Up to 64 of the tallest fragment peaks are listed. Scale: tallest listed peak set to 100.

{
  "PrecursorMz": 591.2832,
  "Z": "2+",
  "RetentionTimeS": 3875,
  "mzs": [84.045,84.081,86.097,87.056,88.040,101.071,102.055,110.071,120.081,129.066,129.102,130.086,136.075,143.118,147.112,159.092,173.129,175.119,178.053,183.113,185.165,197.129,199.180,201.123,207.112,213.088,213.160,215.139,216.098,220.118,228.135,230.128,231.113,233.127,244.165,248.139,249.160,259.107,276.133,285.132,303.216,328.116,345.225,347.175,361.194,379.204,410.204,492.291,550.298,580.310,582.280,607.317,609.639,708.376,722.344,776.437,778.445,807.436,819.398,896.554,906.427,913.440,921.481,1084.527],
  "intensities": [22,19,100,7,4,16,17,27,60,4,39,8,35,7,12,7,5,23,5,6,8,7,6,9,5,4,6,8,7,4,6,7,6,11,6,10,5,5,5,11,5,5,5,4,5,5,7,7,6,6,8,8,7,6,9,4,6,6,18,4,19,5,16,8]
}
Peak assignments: 175.12 -> y1; 345.23 -> y3; 492.29 -> y4; 607.32 -> y5; 722.34 -> y6; 819.40 -> y7; 410.20 -> y7^2+; 906.43 -> y8; 276.13 -> b2; 259.11 -> b2-NH3; 101.07 -> a1; 248.14 -> a2; 582.28 -> p-H2O^2+; 213.09 -> int. PD; 84.05 -> imm. Q-NH3; 86.10 -> imm. L/I; 88.04 -> imm. D; 120.08 -> imm. F
Rank 1: QFSPDDFLGR - secure
Molecular formula: C53H76N14O17; Calculated mass: 1180.5513 Da; Precursor error: +0.5 ppm; Matched intensity: 45%; Backbone bonds with an ion: 7 of 9; Precursor neutral mass: 1180.552 Da; Residues whose order the peaks leave open: Q1-F2, L8-G9

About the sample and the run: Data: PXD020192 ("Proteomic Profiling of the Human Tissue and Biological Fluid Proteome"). Sample: Homo sapiens. The sample: material: frontal cortex; clinical group: normal. Digested with trypsin. Run on Q Exactive HF, fragmented with HCD.